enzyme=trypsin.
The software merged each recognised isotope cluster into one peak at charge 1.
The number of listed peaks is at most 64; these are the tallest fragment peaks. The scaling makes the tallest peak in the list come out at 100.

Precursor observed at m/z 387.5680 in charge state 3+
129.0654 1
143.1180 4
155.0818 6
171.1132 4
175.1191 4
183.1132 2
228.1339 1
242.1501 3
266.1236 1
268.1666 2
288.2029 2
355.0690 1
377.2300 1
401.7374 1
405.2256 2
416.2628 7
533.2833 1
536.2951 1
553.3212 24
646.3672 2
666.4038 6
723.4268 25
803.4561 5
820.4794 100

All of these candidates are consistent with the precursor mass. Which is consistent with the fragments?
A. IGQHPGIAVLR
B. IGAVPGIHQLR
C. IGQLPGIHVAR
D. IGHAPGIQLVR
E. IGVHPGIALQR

B - IGAVPGIHQLR. Counting the matched b and y ions gives 4 for A, 9 for B, 2 for C, 4 for D and 3 for E.

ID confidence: 99%
Matched peaks:
820.4794 y7
723.4268 y6
553.3212 y4
416.2628 y3
666.4038 y5
155.0818 internal PG
803.4561 y7-NH3
171.1132 b2
143.1180 a2
175.1191 y1
242.1501 b3
288.2029 y2
405.2256 internal PGIH
268.1666 internal AVP
646.3672 internal PGIHQL
536.2951 y4-NH3
533.2833 internal PGIHQ
266.1236 internal HQ
228.1339 internal GAV
129.0654 internal GA